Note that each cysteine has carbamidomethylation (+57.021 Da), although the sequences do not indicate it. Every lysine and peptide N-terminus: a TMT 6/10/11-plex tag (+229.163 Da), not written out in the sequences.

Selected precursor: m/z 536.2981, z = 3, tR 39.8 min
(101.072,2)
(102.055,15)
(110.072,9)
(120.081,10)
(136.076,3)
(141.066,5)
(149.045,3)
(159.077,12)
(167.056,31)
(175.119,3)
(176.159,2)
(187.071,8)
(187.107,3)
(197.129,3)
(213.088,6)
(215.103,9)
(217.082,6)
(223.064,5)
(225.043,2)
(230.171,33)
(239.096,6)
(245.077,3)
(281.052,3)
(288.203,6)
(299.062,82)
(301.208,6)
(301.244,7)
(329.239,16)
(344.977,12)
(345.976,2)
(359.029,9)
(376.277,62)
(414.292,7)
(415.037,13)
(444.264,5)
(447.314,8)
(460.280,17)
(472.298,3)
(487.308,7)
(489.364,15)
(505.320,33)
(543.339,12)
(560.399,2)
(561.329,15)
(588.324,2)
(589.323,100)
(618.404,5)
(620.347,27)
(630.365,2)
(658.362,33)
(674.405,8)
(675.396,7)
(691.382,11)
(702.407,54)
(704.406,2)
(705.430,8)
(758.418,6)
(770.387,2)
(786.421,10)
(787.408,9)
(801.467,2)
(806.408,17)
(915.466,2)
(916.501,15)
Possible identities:
#1 VMEIVDADEK	very high, 99%
Mods: only the fixed ones; Molecular formula: C64[13C]8H121N13[15N]2O23S; Theoretical neutral mass: 1605.8690 Da; Mass error: +2.2 ppm; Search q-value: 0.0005; Protein: FACT complex subunit SPT16 (SUPT16H, Q9Y5B9); Taxon: Homo sapiens; Stretches of unproven order: none
Assigned peaks: y1 (376.277) | y2 (505.320) | y3 (620.347) | y4 (691.382) | y5 (806.408) | b1 (329.239) | b2 (460.280) | b3 (589.323) | b4 (702.407) | b6 (916.501) | y2-H2O (487.308) | a1 (301.244) | a3 (561.329) | int. DA-CO (159.077) | int. DA (187.071) | int. VD-CO (187.107) | int. VD (215.103) | int. DE-CO (217.082) | int. DE (245.077) | Imm-E (102.055) | whole tag (230.171)

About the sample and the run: Sample origin: Homo sapiens. The proteins were cleaved with trypsin. Instrument: Q Exactive, HCD.